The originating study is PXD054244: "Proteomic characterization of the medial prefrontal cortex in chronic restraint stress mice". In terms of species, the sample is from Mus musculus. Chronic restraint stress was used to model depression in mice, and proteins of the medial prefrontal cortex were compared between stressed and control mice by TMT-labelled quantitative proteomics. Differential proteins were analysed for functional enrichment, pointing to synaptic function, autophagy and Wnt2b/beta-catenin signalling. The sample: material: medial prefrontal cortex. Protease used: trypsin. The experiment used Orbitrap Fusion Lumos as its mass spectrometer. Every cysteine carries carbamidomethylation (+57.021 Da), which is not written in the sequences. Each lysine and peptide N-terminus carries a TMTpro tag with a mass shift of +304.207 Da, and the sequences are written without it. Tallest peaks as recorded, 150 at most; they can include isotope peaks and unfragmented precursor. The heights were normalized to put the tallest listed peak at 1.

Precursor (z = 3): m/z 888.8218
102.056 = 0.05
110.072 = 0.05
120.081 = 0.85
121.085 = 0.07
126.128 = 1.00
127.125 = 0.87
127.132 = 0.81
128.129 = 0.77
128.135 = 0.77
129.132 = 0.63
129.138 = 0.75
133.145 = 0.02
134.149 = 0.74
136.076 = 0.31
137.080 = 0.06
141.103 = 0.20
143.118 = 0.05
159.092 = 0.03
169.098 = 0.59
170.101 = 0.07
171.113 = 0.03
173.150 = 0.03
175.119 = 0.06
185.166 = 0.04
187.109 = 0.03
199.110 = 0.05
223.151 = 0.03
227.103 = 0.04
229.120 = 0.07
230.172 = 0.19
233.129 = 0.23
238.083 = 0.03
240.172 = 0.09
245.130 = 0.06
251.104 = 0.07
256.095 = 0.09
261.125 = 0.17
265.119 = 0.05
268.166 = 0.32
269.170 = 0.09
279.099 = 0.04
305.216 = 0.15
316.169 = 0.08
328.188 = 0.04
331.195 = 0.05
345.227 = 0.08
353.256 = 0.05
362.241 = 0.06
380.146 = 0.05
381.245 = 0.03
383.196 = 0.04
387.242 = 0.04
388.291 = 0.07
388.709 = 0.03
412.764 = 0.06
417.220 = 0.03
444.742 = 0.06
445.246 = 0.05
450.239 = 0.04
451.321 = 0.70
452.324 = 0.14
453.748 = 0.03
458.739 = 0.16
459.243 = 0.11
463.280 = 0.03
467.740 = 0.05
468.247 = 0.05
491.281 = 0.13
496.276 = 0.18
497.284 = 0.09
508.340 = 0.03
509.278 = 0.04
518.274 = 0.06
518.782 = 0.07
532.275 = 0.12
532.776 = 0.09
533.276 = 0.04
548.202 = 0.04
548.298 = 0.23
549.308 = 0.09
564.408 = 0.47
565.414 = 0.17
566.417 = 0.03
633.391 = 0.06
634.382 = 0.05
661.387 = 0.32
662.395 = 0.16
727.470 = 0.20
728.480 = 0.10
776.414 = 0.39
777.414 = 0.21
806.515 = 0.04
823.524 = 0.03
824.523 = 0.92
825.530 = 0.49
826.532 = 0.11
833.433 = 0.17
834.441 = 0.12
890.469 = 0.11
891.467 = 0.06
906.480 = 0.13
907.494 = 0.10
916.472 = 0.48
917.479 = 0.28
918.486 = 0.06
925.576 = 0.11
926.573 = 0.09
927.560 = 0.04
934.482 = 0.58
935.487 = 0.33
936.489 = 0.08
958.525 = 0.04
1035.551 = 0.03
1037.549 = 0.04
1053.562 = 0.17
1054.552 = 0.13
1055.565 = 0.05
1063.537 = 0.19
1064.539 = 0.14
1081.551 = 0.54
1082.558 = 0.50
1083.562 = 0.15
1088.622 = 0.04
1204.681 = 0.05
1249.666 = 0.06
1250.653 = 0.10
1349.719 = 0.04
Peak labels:
ion	m/z
imm E	102.056
imm F	120.081
imm F isotope	121.085
reporter ion	126.128
reporter ion	127.125
reporter ion	127.132
reporter ion	128.129
reporter ion	128.135
reporter ion	129.132
reporter ion	129.138
reporter ion	133.145
reporter ion	134.149
imm Y	136.076
imm Y isotope	137.080
internal-PA-CO	141.103
internal-GL-CO	143.118
internal-PA	169.098
internal-PA isotope	170.101
internal-GL	171.113
internal-TP	199.110
internal-LD	229.120
internal-PY-CO	233.129
internal-FP	245.130
internal-DY-CO	251.104
internal-PY	261.125
internal-YT	265.119
internal-PAV	268.166
internal-PAV isotope	269.170
internal-DY	279.099
intact tag	305.216
internal-FPA	316.169
internal-VID	328.188
b1	362.241
internal-DYT	380.146
y4++	412.764
y1	451.321
y1 isotope	452.324
b2	491.281
internal-PAVID	496.276
internal-PAVID isotope	497.284
b3	548.298
y2	564.408
y2 isotope	565.414
y2 2nd isotope	566.417
a4	633.391
b4	661.387
b4 isotope	662.395
y3	727.470
y3 isotope	728.480
b5	776.414
b5 isotope	777.414
y4-H2O	806.515
y4	824.523
y4 isotope	825.530
y4 2nd isotope	826.532
b6	833.433
b6 isotope	834.441
b7-H2O	916.472
b7-H2O isotope	917.479
b7-H2O 2nd isotope	918.486
y5	925.576
y5 isotope	926.573
b7	934.482
b7 isotope	935.487
b7 2nd isotope	936.489
a8	1053.562
b8-H2O	1063.537
b8-H2O isotope	1064.539
b8	1081.551
b8 isotope	1082.558
b8 2nd isotope	1083.562
y6	1088.622
Putative peptide: GEGLDGTFPAVIDYTPYLK - 99%
Elemental formula: C112[13C]14H192N22[15N]4O36
Theoretical neutral mass: 2663.4344 Da
Precursor error: +3.5 ppm
Intensity explained: 85%
Bond coverage: 14 of 18
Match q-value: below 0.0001